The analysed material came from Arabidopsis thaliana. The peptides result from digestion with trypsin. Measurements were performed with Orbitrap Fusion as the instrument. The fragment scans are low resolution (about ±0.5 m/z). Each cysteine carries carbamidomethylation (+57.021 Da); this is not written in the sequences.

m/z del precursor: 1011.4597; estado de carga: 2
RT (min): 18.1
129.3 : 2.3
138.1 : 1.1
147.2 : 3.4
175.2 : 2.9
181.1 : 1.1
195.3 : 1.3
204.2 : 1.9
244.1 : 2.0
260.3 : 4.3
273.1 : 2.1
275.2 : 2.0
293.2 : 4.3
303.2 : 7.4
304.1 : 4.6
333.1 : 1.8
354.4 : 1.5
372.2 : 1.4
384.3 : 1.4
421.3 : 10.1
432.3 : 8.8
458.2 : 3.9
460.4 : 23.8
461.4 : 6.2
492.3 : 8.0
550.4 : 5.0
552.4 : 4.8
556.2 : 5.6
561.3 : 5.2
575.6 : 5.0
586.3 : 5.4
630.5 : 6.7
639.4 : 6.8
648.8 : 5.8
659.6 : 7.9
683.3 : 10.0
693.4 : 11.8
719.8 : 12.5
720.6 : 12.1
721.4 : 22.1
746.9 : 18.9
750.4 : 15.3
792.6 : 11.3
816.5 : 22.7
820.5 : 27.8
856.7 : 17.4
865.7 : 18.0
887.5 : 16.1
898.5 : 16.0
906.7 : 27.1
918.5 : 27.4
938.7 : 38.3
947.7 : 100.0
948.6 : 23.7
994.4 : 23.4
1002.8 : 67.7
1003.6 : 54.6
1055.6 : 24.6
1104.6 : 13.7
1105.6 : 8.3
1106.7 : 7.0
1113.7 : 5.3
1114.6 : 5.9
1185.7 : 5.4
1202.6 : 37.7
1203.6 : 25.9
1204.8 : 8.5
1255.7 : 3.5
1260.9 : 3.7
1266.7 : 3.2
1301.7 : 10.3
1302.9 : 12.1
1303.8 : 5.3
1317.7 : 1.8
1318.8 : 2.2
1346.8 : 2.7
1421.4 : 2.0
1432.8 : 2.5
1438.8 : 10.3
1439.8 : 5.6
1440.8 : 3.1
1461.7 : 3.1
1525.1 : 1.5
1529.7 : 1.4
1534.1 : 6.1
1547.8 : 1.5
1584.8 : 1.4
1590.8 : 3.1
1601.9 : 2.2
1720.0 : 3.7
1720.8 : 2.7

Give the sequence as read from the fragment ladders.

Precursor m/z 1011.4597 at 2+ works out to 2020.905 Da neutral mass.

y series read C-terminus first; origin at water plus a proton (19.018):
y1 147.2: +128.2 = K/Q
y2 303.2: +156.0 = R
y3 432.3: +129.1 = E
y4 561.3: +129.0 = E
y? 918.5: +357.2 = residues left unassigned
y? 1055.6: +137.1 = H
y? 1202.6: +147.0 = F
y? 1301.7: +99.1 = V
y? 1438.8: +137.1 = H
y? 1601.9: +163.1 = Y
What is left from the last y ion to MH+: 420.0 = residues left unassigned

Take a proton (1.007) as the start and read the b series from the N-terminus:
b2 293.2: +292.2 = a gap, perhaps E + Y
b3 421.3: +128.1 = K/Q
b5 721.4: +300.1 = a gap, perhaps H + Y, or N + W
b6 820.5: +99.1 = V
b8 1104.6: +284.1 = a gap, perhaps F + H, or H + M(+15.99), or K/Q + R
b? 1461.7: +357.1 = residues left unassigned
b? 1590.8: +129.1 = E
From the final b ion to the full peptide (MH+, water subtracted): 413.1 = residues left unassigned

Partial sequence: {292.2}(K/Q)YHVFH{357.1}EER(K/Q).

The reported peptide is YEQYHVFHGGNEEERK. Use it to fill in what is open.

- YE: calculated 292.106, observed 292.2
- GGNE: calculated 357.128, observed 357.1
Its calculated mass is 2020.903 Da, and the precursor gives 2020.905.

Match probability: 0.99
Assigned peaks: 129.3 -> y1-H2O, 147.2 -> y1, 275.2 -> b2-H2O, 293.2 -> b2, 303.2 -> y2, 421.3 -> b3, 432.3 -> y3, 561.3 -> y4, 693.4 -> a5, 721.4 -> b5, 792.6 -> y13-H2O²⁺ or a6, 820.5 -> b6, 856.7 -> y14-H2O²⁺, 865.7 -> y14²⁺, 918.5 -> y8, 938.7 -> b15²⁺, 1002.8 -> prec-H2O²⁺, 1055.6 -> y9, 1104.6 -> b8, 1105.6 -> b8 iso1, 1185.7 -> y10-NH3, 1202.6 -> y10, 1203.6 -> y10 iso1, 1301.7 -> y11, 1438.8 -> y12, 1439.8 -> y12 iso1, 1461.7 -> b12, 1584.8 -> y13-NH3, 1590.8 -> b13, 1601.9 -> y13